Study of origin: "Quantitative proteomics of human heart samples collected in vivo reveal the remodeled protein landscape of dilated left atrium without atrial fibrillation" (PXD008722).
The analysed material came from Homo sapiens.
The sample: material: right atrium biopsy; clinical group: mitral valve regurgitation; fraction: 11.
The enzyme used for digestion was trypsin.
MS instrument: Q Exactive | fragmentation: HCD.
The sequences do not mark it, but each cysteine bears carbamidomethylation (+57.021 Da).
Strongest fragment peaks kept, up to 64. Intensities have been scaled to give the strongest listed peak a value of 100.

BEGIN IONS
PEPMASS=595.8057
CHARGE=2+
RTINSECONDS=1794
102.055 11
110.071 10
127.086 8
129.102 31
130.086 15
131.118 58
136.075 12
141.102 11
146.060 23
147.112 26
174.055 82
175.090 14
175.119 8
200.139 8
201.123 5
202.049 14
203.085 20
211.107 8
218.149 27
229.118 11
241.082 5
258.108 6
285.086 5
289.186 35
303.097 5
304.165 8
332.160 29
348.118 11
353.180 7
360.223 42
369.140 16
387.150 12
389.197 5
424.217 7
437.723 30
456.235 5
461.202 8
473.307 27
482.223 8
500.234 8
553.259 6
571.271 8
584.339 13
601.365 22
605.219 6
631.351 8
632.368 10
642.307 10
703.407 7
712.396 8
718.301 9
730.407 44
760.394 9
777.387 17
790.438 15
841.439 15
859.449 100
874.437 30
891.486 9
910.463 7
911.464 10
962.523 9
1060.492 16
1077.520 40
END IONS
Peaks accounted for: E immonium at 102.055, y1-H2O at 129.102, y1-NH3 at 130.086, y1 at 147.112, y2-H2O at 200.139, y2-NH3 at 201.123, y2 at 218.149, internal-EQ at 258.108, y3 at 289.186, a2 at 304.165, b2 at 332.160, internal-W[Dioxidation]E at 348.118, y4 at 360.223, internal-EEQ-H2O at 369.140, internal-EEQ at 387.150, b3 at 461.202, y5 at 473.307, internal-EEQL at 500.234, y6-NH3 at 584.339, y6 at 601.365, internal-W[Dioxidation]EEQ at 605.219, y7-H2O at 712.396, b5 at 718.301, y7 at 730.407, y8-H2O at 841.439, y8 at 859.449, y9-NH3 at 1060.492, y9 at 1077.520
Peptide call: LW[Dioxidation]EEQLAAAK
ID confidence: 90%
Other candidates: nothing close
Calculated monoisotopic mass: 1189.5979 Da | Species: Homo sapiens | Stretches of unproven order: none